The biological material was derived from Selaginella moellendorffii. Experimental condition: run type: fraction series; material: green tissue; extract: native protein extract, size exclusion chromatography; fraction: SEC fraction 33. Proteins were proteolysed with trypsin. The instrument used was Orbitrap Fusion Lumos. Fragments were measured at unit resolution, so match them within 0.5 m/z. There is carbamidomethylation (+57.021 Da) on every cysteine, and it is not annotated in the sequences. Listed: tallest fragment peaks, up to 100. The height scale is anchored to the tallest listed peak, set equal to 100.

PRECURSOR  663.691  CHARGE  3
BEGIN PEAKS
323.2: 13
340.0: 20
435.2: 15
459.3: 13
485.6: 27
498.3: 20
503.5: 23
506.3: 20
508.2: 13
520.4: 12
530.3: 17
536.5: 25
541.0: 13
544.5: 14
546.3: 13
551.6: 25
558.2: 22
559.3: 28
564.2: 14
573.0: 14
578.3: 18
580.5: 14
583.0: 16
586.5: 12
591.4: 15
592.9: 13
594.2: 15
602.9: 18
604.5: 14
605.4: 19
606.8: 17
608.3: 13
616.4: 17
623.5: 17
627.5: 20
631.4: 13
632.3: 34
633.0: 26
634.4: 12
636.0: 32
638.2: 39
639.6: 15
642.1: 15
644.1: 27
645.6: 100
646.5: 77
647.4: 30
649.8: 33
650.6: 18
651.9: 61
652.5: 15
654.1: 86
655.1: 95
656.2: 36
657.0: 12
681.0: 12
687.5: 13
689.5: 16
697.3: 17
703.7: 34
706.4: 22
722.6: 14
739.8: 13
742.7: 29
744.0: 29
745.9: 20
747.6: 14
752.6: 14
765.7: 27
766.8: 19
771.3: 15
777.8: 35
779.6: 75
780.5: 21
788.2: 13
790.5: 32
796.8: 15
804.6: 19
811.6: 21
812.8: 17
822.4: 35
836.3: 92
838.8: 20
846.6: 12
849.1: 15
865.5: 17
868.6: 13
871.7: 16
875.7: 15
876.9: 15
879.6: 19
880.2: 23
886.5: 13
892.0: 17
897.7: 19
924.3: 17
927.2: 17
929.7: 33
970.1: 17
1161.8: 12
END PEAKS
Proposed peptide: IGAIHSVVFAGFSAEALSGR (firm)
Molecular formula: C90H141N25O26; Bonds covered: 9 of 19; Measured neutral mass: 1988.051 Da
Peak assignments:
- 340.0: b7 2+
- 503.5: y5
- 632.3: y6
- 644.1: b13 2+
- 703.7: y7
- 744.0: b15 2+
- 777.8: b8
- 779.6: b16 2+
- 790.5: y8
- 836.3: b17 2+
- 879.6: b18 2+